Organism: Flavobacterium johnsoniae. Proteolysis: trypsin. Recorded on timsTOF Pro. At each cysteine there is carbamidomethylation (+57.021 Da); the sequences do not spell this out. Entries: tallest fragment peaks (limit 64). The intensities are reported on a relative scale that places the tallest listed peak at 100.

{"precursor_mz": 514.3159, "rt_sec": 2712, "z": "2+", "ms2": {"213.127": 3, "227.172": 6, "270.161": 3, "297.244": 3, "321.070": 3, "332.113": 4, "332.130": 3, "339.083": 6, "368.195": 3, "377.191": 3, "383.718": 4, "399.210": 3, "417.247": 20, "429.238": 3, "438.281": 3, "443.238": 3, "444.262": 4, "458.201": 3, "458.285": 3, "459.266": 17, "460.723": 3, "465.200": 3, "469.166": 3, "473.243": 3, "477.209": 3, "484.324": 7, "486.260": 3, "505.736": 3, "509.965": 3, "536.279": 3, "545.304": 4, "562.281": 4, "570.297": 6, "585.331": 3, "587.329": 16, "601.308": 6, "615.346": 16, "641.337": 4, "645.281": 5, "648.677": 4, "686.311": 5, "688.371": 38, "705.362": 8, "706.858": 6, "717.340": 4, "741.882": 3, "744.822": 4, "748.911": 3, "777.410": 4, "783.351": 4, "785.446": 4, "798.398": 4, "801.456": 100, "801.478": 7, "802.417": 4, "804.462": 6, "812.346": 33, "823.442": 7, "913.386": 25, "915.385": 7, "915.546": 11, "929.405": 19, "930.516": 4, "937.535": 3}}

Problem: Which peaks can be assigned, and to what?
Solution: {"801.456": "y7", "688.371": "y6", "459.266": "y4", "587.329": "y5", "227.172": "b2", "570.297": "y5-NH3"}

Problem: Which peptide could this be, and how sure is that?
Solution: IILTQGLNR [high, 99%]